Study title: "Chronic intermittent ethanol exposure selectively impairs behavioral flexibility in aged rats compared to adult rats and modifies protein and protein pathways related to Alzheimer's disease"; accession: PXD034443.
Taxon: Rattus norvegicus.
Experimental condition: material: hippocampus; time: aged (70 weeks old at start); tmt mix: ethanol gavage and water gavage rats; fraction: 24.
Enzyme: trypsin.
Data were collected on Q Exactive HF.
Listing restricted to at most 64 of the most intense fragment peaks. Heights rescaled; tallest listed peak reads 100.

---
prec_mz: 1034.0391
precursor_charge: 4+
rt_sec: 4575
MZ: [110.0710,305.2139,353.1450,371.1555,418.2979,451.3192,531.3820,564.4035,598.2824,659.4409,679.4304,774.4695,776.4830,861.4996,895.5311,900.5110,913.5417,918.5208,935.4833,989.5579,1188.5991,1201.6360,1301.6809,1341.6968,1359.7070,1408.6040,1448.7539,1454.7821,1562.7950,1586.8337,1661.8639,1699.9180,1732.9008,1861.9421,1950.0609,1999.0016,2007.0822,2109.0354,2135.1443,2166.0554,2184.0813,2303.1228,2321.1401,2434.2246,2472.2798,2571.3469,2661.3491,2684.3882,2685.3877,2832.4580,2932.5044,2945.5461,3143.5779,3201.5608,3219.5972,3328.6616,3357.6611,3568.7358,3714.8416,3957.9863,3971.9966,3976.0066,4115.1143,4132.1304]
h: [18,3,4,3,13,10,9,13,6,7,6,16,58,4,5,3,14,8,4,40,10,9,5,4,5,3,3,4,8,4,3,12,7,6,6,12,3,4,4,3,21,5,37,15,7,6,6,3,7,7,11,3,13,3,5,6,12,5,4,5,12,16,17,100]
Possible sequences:
1) (tmtpro)-LLQDSGAPDGTLNIIHGQHEAVNFIC(cam)DHPDIK(tmtpro), near certain, 99%
Elemental formula: C169[13C]14H288N46[15N]4O56S | Monoisotopic mass: 4132.1297 Da | Intensity explained: 71% | Bonds covered: 28 of 31 | Source protein: Methylmalonate-semialdehyde/malonate-semialdehyde dehydrogenase [acylating], mitochondrial (Aldh6a1, Q02253) | Neutral mass: 4132.127 Da
What each peak is: y1 +K(tmtpro) (451.3192); y2 +I (564.4035); y3 +D (679.4304); y4 +P (776.4830); y5 +H (913.5417); y7 +C(cam)D (1188.5991); y8 +I (1301.6809); y9 +F (1448.7539); y10 +N (1562.7950); y11 +V (1661.8639); y12 +A (1732.9008); y13 +E (1861.9421); y14 +H (1999.0016); y16 +GQ (2184.0813); y17 +H (2321.1401); y18 +I (2434.2246); y20 +NI (2661.3491); y23 +GTL (2932.5044); b1 +(tmtpro)-L (418.2979); b2 +L (531.3820); b3 +Q (659.4409); b4 +D (774.4695); b5 +S (861.4996); b6 +G (918.5208); b7 +A (989.5579); b9 +PD (1201.6360); b11 +GT (1359.7070); b13 +LN (1586.8337); b14 +I (1699.9180); b16 +IH (1950.0609); b17 +G (2007.0822); b18 +Q (2135.1443); b21 +HEA (2472.2798); b22 +V (2571.3469); b23 +N (2685.3877); b24 +F (2832.4580); b25 +I (2945.5461); b28 +C(cam)DH (3357.6611); y5-H2O (895.5311); y15-H2O (2109.0354); y16-H2O (2166.0554); y17-H2O (2303.1228); b6-H2O (900.5110); b11-H2O (1341.6968); b12-H2O (1454.7821); internal PDGT (371.1555); internal PDGTLN (598.2824); Imm-H (110.0710); cleaved tag (305.2139)